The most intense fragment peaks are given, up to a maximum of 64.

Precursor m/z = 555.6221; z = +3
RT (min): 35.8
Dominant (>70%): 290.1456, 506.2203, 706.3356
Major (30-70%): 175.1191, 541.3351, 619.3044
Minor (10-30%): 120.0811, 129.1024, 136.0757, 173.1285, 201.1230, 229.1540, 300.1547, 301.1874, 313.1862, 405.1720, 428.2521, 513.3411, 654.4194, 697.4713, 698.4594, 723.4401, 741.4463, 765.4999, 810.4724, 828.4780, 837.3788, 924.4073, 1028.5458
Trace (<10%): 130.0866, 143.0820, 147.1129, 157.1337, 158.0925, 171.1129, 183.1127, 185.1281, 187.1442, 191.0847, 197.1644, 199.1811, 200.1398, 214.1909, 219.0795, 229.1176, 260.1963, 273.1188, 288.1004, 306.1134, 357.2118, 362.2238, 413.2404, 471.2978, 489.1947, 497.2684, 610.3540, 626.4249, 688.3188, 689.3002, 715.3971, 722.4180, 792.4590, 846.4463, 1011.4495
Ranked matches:
#1 KIDAILSSMSITDDR [0.99]
Calculated monoisotopic mass: 1663.8451 Da
Error: -0.4 ppm
Matched intensity: 77%
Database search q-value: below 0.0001
Order not fixed by the main ion series: K1-D3
Fragment ions: 157.1337 internal AI-28, 158.0925 y1-17, 173.1285 internal LS-28, 175.1191 y1, 183.1127 internal LS-18, 185.1281 internal AI, 191.0847 internal SM-28, 201.1230 internal LS, 214.1909 a2, 219.0795 internal SM, 229.1176 internal ID, 273.1188 y2-17, 288.1004 internal SSM-18, 290.1456 y2, 300.1547 internal IDA, 306.1134 internal SSM, 357.2118 b3, 362.2238 b7-18^2, 405.1720 y3, 413.2404 internal IDAI, 428.2521 b4, 489.1947 y4-17, 506.2203 y4, 513.3411 a5, 541.3351 b5, 619.3044 y5, 626.4249 a6, 654.4194 b6, 688.3188 y6-18, 706.3356 y6, 723.4401 b7-18, 741.4463 b7, 810.4724 b8-18, 828.4780 b8, 837.3788 y7, 924.4073 y8, 1011.4495 y9, 1028.5458 b10-18

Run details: The digestion used trypsin. Spectra were acquired on Q Exactive.